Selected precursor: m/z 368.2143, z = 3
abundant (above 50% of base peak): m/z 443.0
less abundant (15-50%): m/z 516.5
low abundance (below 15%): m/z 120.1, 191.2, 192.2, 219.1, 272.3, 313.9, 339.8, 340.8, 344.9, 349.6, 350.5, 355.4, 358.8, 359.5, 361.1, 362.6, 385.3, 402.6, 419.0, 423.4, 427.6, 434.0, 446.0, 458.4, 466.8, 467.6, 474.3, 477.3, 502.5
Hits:
1. AFEEIKIPR (high, 99%)
Molecular formula: C51H83N13O14
Error: +2.6 ppm
Matched intensity: 84%
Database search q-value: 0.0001
Neutral mass: 1101.621 Da
Order taken from the database: I5-I7, P8-R9
Annotated peaks:
mz,ion
120.1,imm(F)
191.2,a2+
219.1,b2+
272.3,y2+
313.9,y5++
434.0,y7-H2O++
443.0,y7++
516.5,y8++

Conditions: The study covers Bathymodiolus thermophilus and Bathymodiolus azoricus. Experimental condition: material: gill tissue. Digestion protease: trypsin. Fragments were measured at unit resolution, so match them within 0.5 m/z.